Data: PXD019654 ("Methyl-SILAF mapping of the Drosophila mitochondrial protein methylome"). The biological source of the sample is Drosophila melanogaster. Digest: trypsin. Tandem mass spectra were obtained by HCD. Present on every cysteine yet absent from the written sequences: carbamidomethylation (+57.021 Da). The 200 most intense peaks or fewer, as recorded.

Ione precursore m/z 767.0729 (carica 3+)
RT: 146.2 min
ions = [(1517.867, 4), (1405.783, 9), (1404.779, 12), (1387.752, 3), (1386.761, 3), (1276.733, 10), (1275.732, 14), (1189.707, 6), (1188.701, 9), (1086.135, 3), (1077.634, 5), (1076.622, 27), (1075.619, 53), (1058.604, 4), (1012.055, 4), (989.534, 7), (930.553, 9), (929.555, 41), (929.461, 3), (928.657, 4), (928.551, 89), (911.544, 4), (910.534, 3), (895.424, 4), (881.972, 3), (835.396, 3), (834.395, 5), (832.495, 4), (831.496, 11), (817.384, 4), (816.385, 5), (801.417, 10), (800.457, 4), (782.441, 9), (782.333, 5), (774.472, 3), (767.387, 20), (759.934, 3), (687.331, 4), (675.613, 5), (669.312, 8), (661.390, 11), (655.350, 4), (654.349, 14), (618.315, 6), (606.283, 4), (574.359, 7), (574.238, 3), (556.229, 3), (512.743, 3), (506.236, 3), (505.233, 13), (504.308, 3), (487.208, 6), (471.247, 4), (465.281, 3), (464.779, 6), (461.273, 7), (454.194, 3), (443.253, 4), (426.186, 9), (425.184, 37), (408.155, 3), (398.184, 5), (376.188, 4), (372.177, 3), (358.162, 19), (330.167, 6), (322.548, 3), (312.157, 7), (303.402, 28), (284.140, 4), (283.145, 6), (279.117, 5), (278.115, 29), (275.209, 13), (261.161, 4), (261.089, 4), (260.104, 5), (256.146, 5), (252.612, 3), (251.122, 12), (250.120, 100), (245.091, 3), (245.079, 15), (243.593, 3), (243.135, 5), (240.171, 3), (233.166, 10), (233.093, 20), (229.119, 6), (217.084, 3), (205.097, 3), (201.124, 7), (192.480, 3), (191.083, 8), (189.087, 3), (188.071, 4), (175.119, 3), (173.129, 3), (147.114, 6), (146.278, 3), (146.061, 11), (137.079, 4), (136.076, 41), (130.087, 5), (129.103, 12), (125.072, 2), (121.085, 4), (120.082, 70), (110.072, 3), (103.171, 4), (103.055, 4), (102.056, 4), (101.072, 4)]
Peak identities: imm. E 102.056 | imm. F 120.082 | imm. F iso1 121.085 | y1-H2O 129.103 | y1-NH3 130.087 | imm. Y 136.076 | imm. Y iso1 137.079 | y1 147.114 | int SI-CO 173.129 | int ES-CO 189.087 | int SI 201.124 | int ES 217.084 | int ID 229.119 | int FI-CO 233.166 | int EI 243.135 | int DE 245.079 | a2 250.120 | a2 iso1 251.122 | b2-H2O 260.104 | b2-NH3 261.089 | int FI 261.161 | y2 275.209 | b2 278.115 | b2 iso1 279.117 | int IES-H2O 312.157 | int IES 330.167 | int IDE 358.162 | int EIE 372.177 | int FID 376.188 | b3-NH3 408.155 | b3 425.184 | b3 iso1 426.186 | int IESI 443.253 | y4 461.273 | y9 2+ 464.779 | y9 2+ iso1 465.281 | int IDEI 471.247 | int DEIE 487.208 | int FIDE 505.233 | int FIDE iso1 506.236 | y5 574.359 | y6 661.390 | y7 774.472 | b6 782.333 | y8 831.496 | y8 iso1 832.495 | b7 895.424 | y9-H2O 910.534 | y9-H2O iso1 911.544 | y9 928.551 | y9 iso1 929.555 | y9 iso2 930.553 | y10 1075.619 | y10 iso1 1076.622 | y10 iso2 1077.634 | y11 1188.701 | y11 iso1 1189.707 | y12 1275.732 | y12 iso1 1276.733 | y13-H2O 1386.761 | y13-NH3 1387.752 | y13 1404.779 | y13 iso1 1405.783 | y14 1517.867
First choice: NYFIDEIESIFPGLSLADKK
Estimated probability: 99%
Not ruled out: -
Mods: none
Bonds covered: 15 of 19
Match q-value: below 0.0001
Protein match: MICOS complex subunit Mic60 (Mitofilin, P91928)
Protein positions: 361-380
Observed mass: 2298.197 Da